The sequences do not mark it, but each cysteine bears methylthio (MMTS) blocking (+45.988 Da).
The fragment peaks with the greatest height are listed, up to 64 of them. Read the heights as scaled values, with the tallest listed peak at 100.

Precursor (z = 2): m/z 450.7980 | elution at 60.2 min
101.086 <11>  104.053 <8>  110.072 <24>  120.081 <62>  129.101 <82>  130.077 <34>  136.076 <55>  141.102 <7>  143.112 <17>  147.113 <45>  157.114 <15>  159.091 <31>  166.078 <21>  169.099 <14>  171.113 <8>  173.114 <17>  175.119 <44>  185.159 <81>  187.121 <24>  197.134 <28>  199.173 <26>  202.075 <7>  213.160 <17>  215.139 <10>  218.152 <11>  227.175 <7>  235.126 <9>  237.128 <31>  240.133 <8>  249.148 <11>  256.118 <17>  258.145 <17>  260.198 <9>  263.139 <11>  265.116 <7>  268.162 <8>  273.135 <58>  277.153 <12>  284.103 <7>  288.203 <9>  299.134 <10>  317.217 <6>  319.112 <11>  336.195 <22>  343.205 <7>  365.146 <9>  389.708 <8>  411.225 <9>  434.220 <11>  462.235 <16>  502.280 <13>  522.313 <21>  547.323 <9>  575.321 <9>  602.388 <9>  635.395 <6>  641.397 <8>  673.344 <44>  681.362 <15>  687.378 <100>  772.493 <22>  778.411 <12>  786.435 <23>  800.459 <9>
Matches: {"KGLSLAALK": "90%"}
Modifications: none
Formula: C41H77N11O11
Share of listed intensity explained: 8%
Backbone bonds with an ion: 4 of 8
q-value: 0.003
Precursor neutral mass: 899.581 Da
Order not fixed by the main ion series: G2-L3, S4-A7
Annotation: 147.11 (y1), 169.10 (b2-NH3), 260.20 (y2), 602.39 (y6), 641.40 (b7), 772.49 (y8)

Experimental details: The sample derives from Gallus gallus. Recorded for this sample: strain: specific-pathogen-free White Leghorn; material: spleen; time: 4 days post-infection. The protease here was trypsin. These spectra were measured on Q Exactive.